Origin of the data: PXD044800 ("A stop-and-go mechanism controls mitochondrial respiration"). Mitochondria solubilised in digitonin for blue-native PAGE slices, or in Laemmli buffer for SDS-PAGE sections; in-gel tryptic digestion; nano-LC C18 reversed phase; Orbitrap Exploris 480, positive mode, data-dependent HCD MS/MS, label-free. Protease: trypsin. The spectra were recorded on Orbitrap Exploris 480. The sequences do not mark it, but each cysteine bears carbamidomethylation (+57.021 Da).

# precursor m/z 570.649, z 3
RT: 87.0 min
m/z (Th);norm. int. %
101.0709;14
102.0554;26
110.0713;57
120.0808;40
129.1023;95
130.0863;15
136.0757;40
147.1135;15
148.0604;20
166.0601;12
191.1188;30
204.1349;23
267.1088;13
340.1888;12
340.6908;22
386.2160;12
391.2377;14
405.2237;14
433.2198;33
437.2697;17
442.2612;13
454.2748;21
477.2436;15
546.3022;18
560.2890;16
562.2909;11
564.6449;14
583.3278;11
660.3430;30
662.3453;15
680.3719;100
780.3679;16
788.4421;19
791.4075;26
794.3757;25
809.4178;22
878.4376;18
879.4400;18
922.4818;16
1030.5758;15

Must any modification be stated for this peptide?
Yes. Modification list: cyclisation to pyroglutamate on the N-terminus.

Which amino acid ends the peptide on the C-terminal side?
Lysine, i.e. K.

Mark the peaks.
* 147.1135 = y_1
* 204.1349 = y_2
* 454.2748 = y_4
* 583.3278 = y_5
* 680.3719 = y_6
* 340.6908 = y_6 2+
* 809.4178 = y_7
* 922.4818 = y_8
* 433.2198 = b_4
* 546.3022 = b_5
* 660.3430 = b_6
* 788.4421 = b_7
* 1030.5758 = b_9
* 129.1023 = y_1-H2O
* 130.0863 = y_1-NH3
* 791.4075 = y_7-H2O
* 386.2160 = b_7-NH3 2+
* 442.2612 = b_8-H2O 2+
* 405.2237 = a_4
* 564.6449 = prec-H2O 3+
* 340.1888 = int LEP
* 477.2436 = int PELH
* 101.0709 = Q immonium
* 102.0554 = E immonium
* 110.0713 = H immonium

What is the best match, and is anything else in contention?
[-17.0265]-QAIHLNKLEPELHGK - secure

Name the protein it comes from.
Sideroflexin FSF1 (FSF1, Q12029), residues 296 to 310.

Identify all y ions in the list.
y1, y2, y4, y5, y6, y7 and y8.

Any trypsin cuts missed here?
No cut occurred after K7, so the count is 1.